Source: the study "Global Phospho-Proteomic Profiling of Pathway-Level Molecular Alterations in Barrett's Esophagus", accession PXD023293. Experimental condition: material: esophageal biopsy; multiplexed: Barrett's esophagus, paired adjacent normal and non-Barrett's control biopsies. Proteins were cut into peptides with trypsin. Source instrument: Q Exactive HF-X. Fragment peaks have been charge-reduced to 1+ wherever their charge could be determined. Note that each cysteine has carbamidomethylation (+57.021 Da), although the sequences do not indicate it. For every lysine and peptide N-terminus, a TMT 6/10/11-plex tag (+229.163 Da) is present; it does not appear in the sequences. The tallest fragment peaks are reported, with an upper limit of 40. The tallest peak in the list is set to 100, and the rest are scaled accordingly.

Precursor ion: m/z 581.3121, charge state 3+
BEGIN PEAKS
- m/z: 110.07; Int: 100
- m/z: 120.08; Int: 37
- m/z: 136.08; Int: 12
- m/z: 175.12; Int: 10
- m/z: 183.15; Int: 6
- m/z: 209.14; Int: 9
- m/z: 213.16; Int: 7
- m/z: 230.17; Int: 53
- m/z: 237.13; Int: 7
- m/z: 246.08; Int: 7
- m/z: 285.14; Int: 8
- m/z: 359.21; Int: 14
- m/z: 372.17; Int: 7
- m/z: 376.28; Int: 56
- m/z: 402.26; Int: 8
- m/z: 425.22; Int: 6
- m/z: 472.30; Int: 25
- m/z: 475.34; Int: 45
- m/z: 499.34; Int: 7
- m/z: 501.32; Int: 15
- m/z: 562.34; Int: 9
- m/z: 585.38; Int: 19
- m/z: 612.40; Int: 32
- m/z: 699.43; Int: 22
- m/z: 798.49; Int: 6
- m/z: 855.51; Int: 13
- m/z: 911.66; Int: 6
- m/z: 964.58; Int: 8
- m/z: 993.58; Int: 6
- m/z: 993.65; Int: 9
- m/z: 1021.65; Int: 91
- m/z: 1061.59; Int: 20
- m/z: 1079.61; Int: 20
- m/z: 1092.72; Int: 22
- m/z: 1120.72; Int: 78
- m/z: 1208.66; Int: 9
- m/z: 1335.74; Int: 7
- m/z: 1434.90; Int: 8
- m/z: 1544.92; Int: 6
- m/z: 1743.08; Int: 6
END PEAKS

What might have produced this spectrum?
#1 EIINVGHSFHVNF | 99%

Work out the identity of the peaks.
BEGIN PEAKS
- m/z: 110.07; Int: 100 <H immonium>
- m/z: 120.08; Int: 37 <F immonium>
- m/z: 136.08; Int: 12 <?>
- m/z: 175.12; Int: 10 <?>
- m/z: 183.15; Int: 6 <?>
- m/z: 209.14; Int: 9 <?>
- m/z: 213.16; Int: 7 <?>
- m/z: 230.17; Int: 53 <tag ion>
- m/z: 237.13; Int: 7 <?>
- m/z: 246.08; Int: 7 <?>
- m/z: 285.14; Int: 8 <?>
- m/z: 359.21; Int: 14 <b(1)>
- m/z: 372.17; Int: 7 <internal-HSF>
- m/z: 376.28; Int: 56 <?>
- m/z: 402.26; Int: 8 <?>
- m/z: 425.22; Int: 6 <?>
- m/z: 472.30; Int: 25 <b(2)>
- m/z: 475.34; Int: 45 <?>
- m/z: 499.34; Int: 7 <?>
- m/z: 501.32; Int: 15 <?>
- m/z: 562.34; Int: 9 <?>
- m/z: 585.38; Int: 19 <b(3)>
- m/z: 612.40; Int: 32 <?>
- m/z: 699.43; Int: 22 <b(4)>
- m/z: 798.49; Int: 6 <b(5)>
- m/z: 855.51; Int: 13 <b(6)>
- m/z: 911.66; Int: 6 <?>
- m/z: 964.58; Int: 8 <?>
- m/z: 993.58; Int: 6 <?>
- m/z: 993.65; Int: 9 <?>
- m/z: 1021.65; Int: 91 <?>
- m/z: 1061.59; Int: 20 <b(8)-H2O>
- m/z: 1079.61; Int: 20 <b(8)>
- m/z: 1092.72; Int: 22 <?>
- m/z: 1120.72; Int: 78 <?>
- m/z: 1208.66; Int: 9 <b(9)-H2O>
- m/z: 1335.74; Int: 7 <?>
- m/z: 1434.90; Int: 8 <?>
- m/z: 1544.92; Int: 6 <?>
- m/z: 1743.08; Int: 6 <?>
END PEAKS

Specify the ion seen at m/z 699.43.
The peak at m/z 699.43 is assigned to b(4), which represents the first 4 residues (EIIN), charge 1+.

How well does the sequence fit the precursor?
Referenced to the computed m/z of 581.3123, the error is -0.3 ppm.

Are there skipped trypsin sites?
Zero missed sites.